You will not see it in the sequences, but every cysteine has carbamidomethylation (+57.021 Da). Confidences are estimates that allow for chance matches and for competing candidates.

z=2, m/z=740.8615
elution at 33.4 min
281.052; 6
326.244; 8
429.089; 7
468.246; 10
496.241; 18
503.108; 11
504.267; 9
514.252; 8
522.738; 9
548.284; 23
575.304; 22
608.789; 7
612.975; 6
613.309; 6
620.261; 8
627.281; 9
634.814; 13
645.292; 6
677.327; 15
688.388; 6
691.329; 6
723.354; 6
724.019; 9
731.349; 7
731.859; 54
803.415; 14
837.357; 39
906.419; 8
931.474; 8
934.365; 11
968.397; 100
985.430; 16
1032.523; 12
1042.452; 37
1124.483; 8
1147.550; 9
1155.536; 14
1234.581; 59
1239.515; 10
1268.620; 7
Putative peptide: VFSDTQDIADELK (0.99)
Modifications: none | Molecular formula: C64H101N15O25 | Mass error: -0.6 ppm | Share of listed intensity explained: 33% | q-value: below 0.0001 | Protein: Cell division protein SepF (sepF, Q9ZHA2) | Position in protein: 107-119 | Organism: Staphylococcus aureus
Fragment matches: y4 at 504.27, y5 at 575.30, y11-H2O 2+ at 608.79, y6 at 688.39, y12 2+ at 691.33, precursor-H2O 2+ at 731.86, y7 at 803.42, b8 at 906.42, y8 at 931.47, y9 at 1032.52, y10 at 1147.55, y11 at 1234.58

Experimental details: The biological source of the sample is Staphylococcus aureus. The sample: strain: USA300 JE2; material: cells; medium: tryptic soy agar with 100 mM MgCl2; time: 24 h growth; extract: streptavidin enrichment of probe-labelled proteins. The peptides come from proteins digested with trypsin. Peptides were fragmented with CID and the spectra were recorded on LTQ Orbitrap.